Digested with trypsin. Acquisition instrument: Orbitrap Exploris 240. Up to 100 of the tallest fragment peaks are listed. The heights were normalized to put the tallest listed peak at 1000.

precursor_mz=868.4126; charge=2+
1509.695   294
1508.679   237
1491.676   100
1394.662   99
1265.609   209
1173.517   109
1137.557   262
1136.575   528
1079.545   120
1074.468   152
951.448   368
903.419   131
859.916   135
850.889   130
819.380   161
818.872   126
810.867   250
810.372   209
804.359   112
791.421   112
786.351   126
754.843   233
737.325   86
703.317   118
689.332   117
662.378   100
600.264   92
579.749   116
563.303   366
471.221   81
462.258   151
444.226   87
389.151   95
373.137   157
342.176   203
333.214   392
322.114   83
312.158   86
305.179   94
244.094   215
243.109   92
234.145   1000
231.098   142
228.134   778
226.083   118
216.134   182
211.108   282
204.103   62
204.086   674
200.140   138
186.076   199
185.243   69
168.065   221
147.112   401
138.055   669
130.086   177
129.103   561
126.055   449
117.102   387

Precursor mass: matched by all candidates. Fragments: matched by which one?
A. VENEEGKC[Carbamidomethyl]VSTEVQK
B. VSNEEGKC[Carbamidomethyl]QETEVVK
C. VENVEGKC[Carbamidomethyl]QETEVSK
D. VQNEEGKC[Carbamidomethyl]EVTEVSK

Candidate D: VQNEEGKC[Carbamidomethyl]EVTEVSK. b and y ions matched to peaks: 3 for A, 2 for B, 7 for C and 21 for D.

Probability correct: 99%
Assignments:
147.112	y1 +K
234.145	y2 +S
333.214	y3 +V
462.258	y4 +E
563.303	y5 +T
662.378	y6 +V
791.421	y7 +E
951.448	y8 +C[Carbamidomethyl]
1079.545	y9 +K
1136.575	y10 +G
1265.609	y11 +E
1394.662	y12 +E
1508.679	y13 +N
754.843	y13++
818.872	y14++ +Q
228.134	b2 +VQ
342.176	b3 +N
471.221	b4 +E
600.264	b5 +E
1074.468	b9
1173.517	b10 +V
129.103	y1-H2O
130.086	y1-NH3
216.134	y2-H2O
1491.676	y13-NH3
810.372	y14-NH3++
211.108	b2-NH3
786.351	b14-H2O++
200.140	a2
226.083	NE-H2O internal
231.098	TE internal
243.109	QN internal
244.094	NE internal
373.137	NEE internal
389.151	C[Carbamidomethyl]EV internal
810.867	y14-NH3++ M+1
819.380	y14++ M+1
1509.695	y13 M+1